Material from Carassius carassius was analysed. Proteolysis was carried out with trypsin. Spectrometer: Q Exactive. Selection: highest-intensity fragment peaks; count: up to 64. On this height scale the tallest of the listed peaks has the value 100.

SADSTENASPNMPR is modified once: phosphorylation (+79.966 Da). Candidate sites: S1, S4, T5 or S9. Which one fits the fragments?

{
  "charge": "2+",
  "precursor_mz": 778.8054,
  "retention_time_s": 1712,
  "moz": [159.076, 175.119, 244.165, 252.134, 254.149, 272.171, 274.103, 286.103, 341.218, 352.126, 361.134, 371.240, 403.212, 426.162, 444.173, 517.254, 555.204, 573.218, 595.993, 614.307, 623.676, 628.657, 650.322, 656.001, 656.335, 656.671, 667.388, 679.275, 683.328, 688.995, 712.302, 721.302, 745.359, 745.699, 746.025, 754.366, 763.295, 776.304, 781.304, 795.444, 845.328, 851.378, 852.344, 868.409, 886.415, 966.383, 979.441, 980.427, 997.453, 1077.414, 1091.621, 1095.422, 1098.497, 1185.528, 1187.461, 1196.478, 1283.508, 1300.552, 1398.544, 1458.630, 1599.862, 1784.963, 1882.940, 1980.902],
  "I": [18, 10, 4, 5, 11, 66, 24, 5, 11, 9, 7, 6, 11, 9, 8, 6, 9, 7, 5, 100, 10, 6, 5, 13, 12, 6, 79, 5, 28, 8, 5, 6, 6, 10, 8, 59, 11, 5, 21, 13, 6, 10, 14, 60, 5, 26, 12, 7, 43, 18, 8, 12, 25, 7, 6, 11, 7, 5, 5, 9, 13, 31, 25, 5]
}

The site of modification is S9; the peptide is SADSTENAS(+79.97)PNMPR. On the basis of y6+ at 781.304, y7+ at 852.344 and y8+ at 966.383, the site that fits is S9, not T5. When tested against y6+ at 781.304, y7+ at 852.344 and y8+ at 966.383, the placement at S9 holds and the placement at S4 does not. Take b3+ at 274.103, y6+ at 781.304 and y8+ at 966.383: this evidence fits S9 and not S1.

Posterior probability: 99%
Identified fragments:
175.119 y1+
272.171 y2+
403.212 y3+
517.254 y4+
614.307 y5+
781.304 y6+
852.344 y7+
966.383 y8+
1095.422 y9+
1196.478 y10+
1283.508 y11+
1398.544 y12+
159.076 b2+
274.103 b3+
361.134 b4+
776.304 b8+
683.328 y6-H3PO4+
763.295 y6-H2O+
754.366 y7-H3PO4+
868.409 y8-H3PO4+
997.453 y9-H3PO4+
1077.414 y9-H2O+
1098.497 y10-H3PO4+
1185.528 y11-H3PO4+
1300.552 y12-H3PO4+
444.173 b5-H2O+
573.218 b6-H2O+
845.328 b9-H3PO4+
1187.461 b12-H3PO4+